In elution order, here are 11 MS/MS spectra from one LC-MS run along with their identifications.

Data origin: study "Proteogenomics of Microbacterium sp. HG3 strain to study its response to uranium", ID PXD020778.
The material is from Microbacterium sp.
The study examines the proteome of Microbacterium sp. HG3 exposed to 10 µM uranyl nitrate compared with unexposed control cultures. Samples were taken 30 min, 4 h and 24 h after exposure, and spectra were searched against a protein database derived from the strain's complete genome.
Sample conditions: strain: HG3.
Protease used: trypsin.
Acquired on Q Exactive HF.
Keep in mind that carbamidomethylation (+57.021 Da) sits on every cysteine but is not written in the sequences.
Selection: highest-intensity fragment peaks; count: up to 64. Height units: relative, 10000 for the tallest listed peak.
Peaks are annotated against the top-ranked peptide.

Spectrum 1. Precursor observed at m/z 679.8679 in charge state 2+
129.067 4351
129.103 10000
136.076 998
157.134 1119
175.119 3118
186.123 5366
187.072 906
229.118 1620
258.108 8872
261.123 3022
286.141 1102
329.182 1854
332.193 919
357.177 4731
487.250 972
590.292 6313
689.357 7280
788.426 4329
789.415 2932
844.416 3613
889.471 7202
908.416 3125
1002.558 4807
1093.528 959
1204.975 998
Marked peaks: 258.108 (b3), 1002.558 (y10), 357.177 (b4), 129.067 (b2), 175.119 (y1), 329.182 (a4), 286.141 (internal GEV)
Proposed peptides:
1. AGEVVSGTEIAAVR	very likely
Theoretical neutral mass: 1357.7201 Da

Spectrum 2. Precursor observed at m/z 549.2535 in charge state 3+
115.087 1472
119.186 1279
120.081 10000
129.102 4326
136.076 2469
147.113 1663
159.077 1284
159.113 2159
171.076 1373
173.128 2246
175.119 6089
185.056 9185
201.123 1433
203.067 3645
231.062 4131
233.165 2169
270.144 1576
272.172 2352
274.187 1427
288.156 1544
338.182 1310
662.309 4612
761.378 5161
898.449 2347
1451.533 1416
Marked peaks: 175.119 (y1), 761.378 (y7), 662.309 (y6), 231.062 (b2), 203.067 (a2), 270.144 (internal SVT-H2O), 288.156 (internal SVT), 338.182 (internal TVH)
Proposed peptides:
1. DDMSVTVHVDSVGER	very likely
Theoretical neutral mass: 1644.7413 Da

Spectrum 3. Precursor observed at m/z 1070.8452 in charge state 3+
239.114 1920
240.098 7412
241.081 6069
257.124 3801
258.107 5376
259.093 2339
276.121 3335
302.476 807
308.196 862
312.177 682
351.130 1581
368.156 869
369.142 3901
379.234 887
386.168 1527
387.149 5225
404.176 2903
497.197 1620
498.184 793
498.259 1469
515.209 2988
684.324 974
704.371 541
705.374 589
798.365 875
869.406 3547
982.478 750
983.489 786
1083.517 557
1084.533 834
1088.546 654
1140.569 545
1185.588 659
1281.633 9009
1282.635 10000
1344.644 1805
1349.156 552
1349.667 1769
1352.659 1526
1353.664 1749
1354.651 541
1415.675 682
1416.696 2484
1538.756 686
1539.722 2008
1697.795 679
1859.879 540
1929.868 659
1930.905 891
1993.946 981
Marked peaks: 1282.635 (y11 M+1), 1281.633 (y11), 240.098 (internal EQ-H2O), 241.081 (b2-H2O), 258.107 (internal EQ), 387.149 (b3), 369.142 (b3-H2O), 257.124 (internal QQ), 869.406 (y7), 515.209 (b4), 259.093 (b2), 239.114 (internal TH), 1353.664 (y12 M+1), 497.197 (b4-H2O), 386.168 (internal EQQ), 1352.659 (y12), 498.259 (y3), 684.324 (y5), 379.234 (internal PPLA), 798.365 (y6), 368.156 (internal EQQ-H2O), 308.196 (internal PPL), 498.184 (b4-NH3), 983.489 (y8 M+1), 982.478 (y8), 1538.756 (y14), 312.177 (y2), 1929.868 (b19), 1083.517 (y9)
Proposed peptides:
1. [Acetyl]-SEQQPPLATHSPQASAGEAPTTLANGEWHR	very likely
Theoretical neutral mass: 3209.5126 Da

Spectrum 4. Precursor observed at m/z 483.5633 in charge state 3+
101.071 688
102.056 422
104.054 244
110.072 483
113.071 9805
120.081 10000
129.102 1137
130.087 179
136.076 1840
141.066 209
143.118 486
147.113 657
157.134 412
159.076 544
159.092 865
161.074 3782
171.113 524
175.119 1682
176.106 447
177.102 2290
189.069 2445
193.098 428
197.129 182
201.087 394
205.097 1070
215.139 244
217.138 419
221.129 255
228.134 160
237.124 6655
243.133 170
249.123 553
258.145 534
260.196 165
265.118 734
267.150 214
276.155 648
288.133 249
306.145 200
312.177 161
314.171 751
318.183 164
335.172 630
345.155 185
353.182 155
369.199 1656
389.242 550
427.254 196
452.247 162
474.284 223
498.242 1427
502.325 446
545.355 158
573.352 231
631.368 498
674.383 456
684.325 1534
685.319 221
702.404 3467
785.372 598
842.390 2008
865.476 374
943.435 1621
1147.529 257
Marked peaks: 120.081 (imm(F)), 161.074 (a2), 189.069 (b2), 177.102 (internal GF-CO), 842.390 (y7), 175.119 (y1), 369.199 (y3), 943.435 (y8), 684.325 (y5), 498.242 (y4), 205.097 (internal GF), 159.092 (imm(W)), 785.372 (y6), 249.123 (internal FT), 159.076 (internal TG), 171.113 (internal LG), 143.118 (internal LG-CO), 110.072 (imm(H)), 102.056 (imm(E)), 1147.529 (y10), 221.129 (internal FT-CO), 288.133 (internal TW), 104.054 (imm(M)), 141.066 (internal TG-H2O), 306.145 (internal GFT), 345.155 (internal GTW), 318.183 (internal LGF), 312.177 (y2)
Proposed peptides:
1. GMLGFTGTWEGHR	near certain
Theoretical neutral mass: 1447.6667 Da

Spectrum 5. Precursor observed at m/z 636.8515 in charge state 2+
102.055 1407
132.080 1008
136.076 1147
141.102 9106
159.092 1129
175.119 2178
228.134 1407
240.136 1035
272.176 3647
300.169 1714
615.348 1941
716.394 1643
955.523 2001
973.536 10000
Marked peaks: 973.536 (y9), 272.176 (a2), 175.119 (y1), 955.523 (y9-H2O), 615.348 (y5), 300.169 (b2), 716.394 (y6), 102.055 (imm(E)), 159.092 (imm(W))
Proposed peptides:
1. IWGTVTPTEIR	very likely
Theoretical neutral mass: 1271.6874 Da

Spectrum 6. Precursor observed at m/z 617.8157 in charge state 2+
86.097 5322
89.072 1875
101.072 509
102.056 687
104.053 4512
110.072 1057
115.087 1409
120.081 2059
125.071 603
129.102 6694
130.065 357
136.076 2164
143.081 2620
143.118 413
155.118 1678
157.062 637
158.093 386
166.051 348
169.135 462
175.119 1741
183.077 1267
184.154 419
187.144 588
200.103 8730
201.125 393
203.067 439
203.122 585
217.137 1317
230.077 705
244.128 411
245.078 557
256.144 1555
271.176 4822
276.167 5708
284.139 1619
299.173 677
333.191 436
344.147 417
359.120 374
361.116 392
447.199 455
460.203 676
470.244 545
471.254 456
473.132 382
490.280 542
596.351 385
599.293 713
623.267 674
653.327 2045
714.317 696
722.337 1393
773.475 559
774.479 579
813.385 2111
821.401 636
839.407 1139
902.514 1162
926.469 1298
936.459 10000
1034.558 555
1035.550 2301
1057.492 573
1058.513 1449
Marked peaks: 936.459 (y7), 200.103 (b3), 276.167 (y2), 271.176 (a4), 143.081 (b2), 136.076 (imm(Y)), 653.327 (y5), 175.119 (y1), 115.087 (a2), 839.407 (y6), 299.173 (b4), 821.401 (y6-H2O), 125.071 (b2-H2O), 158.093 (y1-NH3)
Proposed peptides:
1. AAGVPWYVDTR	near certain
Theoretical neutral mass: 1233.6142 Da

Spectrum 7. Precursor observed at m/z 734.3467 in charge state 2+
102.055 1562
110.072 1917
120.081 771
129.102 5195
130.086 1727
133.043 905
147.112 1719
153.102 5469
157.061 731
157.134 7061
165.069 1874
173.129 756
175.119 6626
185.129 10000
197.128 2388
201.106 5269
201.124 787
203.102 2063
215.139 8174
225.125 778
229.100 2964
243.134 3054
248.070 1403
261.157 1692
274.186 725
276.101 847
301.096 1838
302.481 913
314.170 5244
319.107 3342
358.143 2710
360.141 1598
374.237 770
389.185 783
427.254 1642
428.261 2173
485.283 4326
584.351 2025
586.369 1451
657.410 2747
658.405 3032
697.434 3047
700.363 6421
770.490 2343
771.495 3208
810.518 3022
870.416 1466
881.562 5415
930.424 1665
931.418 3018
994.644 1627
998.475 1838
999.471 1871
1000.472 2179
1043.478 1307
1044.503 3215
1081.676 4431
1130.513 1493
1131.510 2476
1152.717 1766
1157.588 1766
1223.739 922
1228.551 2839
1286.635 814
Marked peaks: 215.139 (a2), 129.102 (y1-H2O), 243.134 (b2), 130.086 (y1-NH3), 147.112 (y1), 261.157 (y2), 102.055 (a1), 225.125 (b2-H2O), 374.237 (y3)
Proposed peptides:
1. ELPMEYAMELNK	very likely
Theoretical neutral mass: 1466.6785 Da

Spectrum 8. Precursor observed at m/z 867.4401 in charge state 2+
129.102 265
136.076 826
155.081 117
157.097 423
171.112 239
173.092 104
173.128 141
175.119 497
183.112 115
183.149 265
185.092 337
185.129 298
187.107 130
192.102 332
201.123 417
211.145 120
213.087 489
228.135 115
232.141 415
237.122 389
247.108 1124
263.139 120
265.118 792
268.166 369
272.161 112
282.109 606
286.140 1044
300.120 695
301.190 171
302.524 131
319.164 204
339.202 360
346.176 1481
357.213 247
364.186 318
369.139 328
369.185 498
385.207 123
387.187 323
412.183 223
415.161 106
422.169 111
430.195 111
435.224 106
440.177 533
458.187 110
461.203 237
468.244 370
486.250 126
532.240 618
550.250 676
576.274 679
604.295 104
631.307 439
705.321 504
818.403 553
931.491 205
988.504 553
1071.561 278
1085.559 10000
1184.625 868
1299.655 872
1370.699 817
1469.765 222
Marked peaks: 1085.559 (y11), 346.176 (b3-H2O), 247.108 (b2-H2O), 286.140 (internal VAD), 1299.655 (y13), 1184.625 (y12), 136.076 (imm(Y)), 1370.699 (y14), 265.118 (b2), 576.274 (y6), 550.250 (b5), 532.240 (b5-H2O), 818.403 (y8), 988.504 (y10), 705.321 (y7), 175.119 (y1), 631.307 (b6-H2O), 201.123 (internal TV), 232.141 (y2), 237.122 (a2), 268.166 (internal PGL), 387.187 (internal TVAD), 364.186 (b3), 171.112 (internal VA), 1469.765 (y15), 931.491 (y9), 173.128 (internal TV-CO), 486.250 (y10-NH3++), 385.207 (internal VADV), 155.081 (internal PG), 183.112 (internal TV-H2O), 272.161 (internal TVA), 435.224 (b4)
Proposed peptides:
1. YTVADVPGLIEGASEGR	near certain
Theoretical neutral mass: 1732.8632 Da

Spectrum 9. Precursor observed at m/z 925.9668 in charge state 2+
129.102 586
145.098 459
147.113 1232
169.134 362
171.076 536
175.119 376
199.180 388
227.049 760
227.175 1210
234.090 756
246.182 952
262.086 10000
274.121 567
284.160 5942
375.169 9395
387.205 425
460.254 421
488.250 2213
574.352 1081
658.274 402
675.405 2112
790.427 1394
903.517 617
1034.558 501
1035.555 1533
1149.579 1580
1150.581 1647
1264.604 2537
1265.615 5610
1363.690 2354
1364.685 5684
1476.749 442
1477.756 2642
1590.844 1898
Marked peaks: 262.086 (b2), 375.169 (b3), 1264.604 (y12), 1363.690 (y13), 488.250 (b4), 675.405 (y7), 1150.581 (y11 M+1), 1149.579 (y11), 790.427 (y8), 147.113 (y1), 227.175 (internal LL), 574.352 (y6), 246.182 (y2), 234.090 (a2), 903.517 (y9), 129.102 (y1-H2O), 274.121 (internal CL), 1034.558 (y10), 1476.749 (y14), 387.205 (y8-NH3++), 199.180 (internal LL-CO)
Proposed peptides:
1. TCLLVDDMIDTGGTIVK	near certain
Theoretical neutral mass: 1849.9165 Da

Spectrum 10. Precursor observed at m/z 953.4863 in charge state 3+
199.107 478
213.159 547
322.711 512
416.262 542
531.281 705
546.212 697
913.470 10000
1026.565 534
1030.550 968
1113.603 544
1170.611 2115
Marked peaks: 913.470 (y8), 1170.611 (y11), 1030.550 (b10), 531.281 (y4), 213.159 (b2), 1113.603 (y10), 416.262 (y3), 1026.565 (y9), 199.107 (internal TP)
Proposed peptides:
1. LVTTVTQGETPFDGEIGSLPAVDDLQR	very likely
Theoretical neutral mass: 2857.4345 Da

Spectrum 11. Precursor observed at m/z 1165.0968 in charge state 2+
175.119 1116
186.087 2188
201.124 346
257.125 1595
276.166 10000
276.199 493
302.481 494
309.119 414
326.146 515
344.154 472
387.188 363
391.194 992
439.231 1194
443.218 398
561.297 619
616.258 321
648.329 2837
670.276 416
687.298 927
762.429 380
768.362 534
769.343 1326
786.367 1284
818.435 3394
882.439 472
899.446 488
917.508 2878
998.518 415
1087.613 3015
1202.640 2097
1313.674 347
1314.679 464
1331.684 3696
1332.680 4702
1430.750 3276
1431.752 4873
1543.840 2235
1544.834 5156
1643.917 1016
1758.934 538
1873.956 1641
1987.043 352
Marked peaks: 276.166 (y2), 1431.752 (y14 M+1), 1332.680 (y13 M+1), 1331.684 (y13), 818.435 (y8), 1430.750 (y14), 1087.613 (y11), 917.508 (y9), 648.329 (y6), 1543.840 (y15), 186.087 (b2), 1202.640 (y12), 257.125 (b3), 769.343 (b8-NH3), 786.367 (b8), 439.231 (b5-H2O), 175.119 (y1), 391.194 (y3), 687.298 (b7), 561.297 (y5), 768.362 (b8-H2O), 326.146 (b4-H2O), 899.446 (b9), 344.154 (b4), 1314.679 (y13-H2O M+1), 670.276 (b7-NH3), 998.518 (b10), 443.218 (internal LDDV), 387.188 (internal ASLD), 1313.674 (y13-H2O), 201.124 (internal SL)
Proposed peptides:
1. ANASLDDVLVEDGIVGISGIDTR	near certain
Theoretical neutral mass: 2328.1809 Da